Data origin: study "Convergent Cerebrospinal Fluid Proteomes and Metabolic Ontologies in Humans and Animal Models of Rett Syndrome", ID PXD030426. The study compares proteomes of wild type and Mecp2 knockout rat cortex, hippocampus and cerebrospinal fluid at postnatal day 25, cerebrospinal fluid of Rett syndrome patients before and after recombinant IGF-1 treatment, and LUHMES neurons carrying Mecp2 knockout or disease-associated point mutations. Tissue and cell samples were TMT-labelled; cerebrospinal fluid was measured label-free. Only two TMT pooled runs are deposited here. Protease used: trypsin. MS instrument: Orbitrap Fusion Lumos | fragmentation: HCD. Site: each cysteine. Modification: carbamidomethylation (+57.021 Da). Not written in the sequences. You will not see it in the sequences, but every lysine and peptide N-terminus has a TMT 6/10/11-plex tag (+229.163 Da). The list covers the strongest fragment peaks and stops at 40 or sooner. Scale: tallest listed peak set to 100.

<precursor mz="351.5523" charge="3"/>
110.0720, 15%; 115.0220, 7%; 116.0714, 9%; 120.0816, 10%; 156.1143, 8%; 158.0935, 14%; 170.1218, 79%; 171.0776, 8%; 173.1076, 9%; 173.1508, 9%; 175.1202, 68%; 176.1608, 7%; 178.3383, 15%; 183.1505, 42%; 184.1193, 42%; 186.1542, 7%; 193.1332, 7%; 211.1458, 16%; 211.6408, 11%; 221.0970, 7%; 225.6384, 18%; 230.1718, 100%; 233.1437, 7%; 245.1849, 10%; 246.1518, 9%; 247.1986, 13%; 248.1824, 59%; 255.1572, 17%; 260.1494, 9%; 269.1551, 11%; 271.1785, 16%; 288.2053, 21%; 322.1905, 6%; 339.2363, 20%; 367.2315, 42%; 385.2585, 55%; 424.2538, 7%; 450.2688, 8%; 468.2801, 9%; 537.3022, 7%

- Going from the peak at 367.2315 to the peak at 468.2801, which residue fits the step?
  That is a gap of 101.0486, so it matches threonine (T) (residue mass 101.0477).

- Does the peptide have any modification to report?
  Nope.

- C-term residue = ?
  Arginine, i.e. R.

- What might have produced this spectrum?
  HTSLPIR
How sure: 95%

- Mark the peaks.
  110.0720	imm. H
158.0935	y1-17
175.1202	y1
183.1505	int(LP-28)
184.1193	b1^2+
193.1332	y3^2+
211.1458	int(LP)
225.6384	b2-18^2+
230.1718	cleaved tag
269.1551	b3-18^2+
271.1785	y2-17
288.2053	y2
339.2363	a1
367.2315	b1
385.2585	y3
450.2688	b2-18
468.2801	b2
537.3022	b3-18

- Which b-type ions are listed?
  b1 and b2.

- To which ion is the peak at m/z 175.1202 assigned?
  The ion y1 gives the peak at m/z 175.1202; it corresponds to the last residue (R), charge 1+.